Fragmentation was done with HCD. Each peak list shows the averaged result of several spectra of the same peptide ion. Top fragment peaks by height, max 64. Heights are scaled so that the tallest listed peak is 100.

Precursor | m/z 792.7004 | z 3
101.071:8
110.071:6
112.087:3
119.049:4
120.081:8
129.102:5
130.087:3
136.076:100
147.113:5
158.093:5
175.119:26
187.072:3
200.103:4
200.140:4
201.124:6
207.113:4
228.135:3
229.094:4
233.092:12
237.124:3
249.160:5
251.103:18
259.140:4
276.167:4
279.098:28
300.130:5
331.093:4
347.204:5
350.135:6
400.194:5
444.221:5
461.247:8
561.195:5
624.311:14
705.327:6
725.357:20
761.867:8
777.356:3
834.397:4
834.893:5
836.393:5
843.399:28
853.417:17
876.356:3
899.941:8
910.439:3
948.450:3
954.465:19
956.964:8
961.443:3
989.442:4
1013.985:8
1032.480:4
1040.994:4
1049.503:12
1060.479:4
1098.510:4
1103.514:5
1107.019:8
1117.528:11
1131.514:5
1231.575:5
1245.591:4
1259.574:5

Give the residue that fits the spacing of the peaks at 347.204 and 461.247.
The two peaks differ by 114.043; this matches asparagine (N), residue mass 114.043.

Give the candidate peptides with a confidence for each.
YDANNIYLAAQYTQTYNATR + a sodium ion in place of a proton (+21.982 Da) (site open) (99%)

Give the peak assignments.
[(101.071, "Imm-Q"), (112.087, "Imm-R-NH3"), (136.076, "Imm-Y"), (158.093, "y1-NH3"), (175.119, "y1"), (200.103, "internal-AQ"), (200.140, "internal-NI-CO"), (228.135, "internal-NI"), (229.094, "internal-NN"), (259.140, "y2-NH3"), (276.167, "y2"), (300.130, "internal-ANN"), (347.204, "y3"), (444.221, "y4-NH3"), (461.247, "y4"), (624.311, "y5"), (725.357, "y6"), (836.393, "y7-NH3"), (853.417, "y7"), (876.356, "b7"), (954.465, "y8"), (961.443, "a8"), (989.442, "b8"), (1032.480, "a9"), (1060.479, "b9"), (1098.510, "y19-NH3++"), (1103.514, "a10"), (1107.019, "y19++"), (1117.528, "y9"), (1131.514, "b10"), (1231.575, "a11"), (1245.591, "y10"), (1259.574, "b11")]

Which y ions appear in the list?
y1, y2, y3, y4, y5, y6, y7, y8, y9, y10 and y19.

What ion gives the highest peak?
mz=136.076; ion=Imm-Y; description=the immonium ion of tyrosine

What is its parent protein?
Outer membrane porin C (ompC, P06996), residues 248 to 267.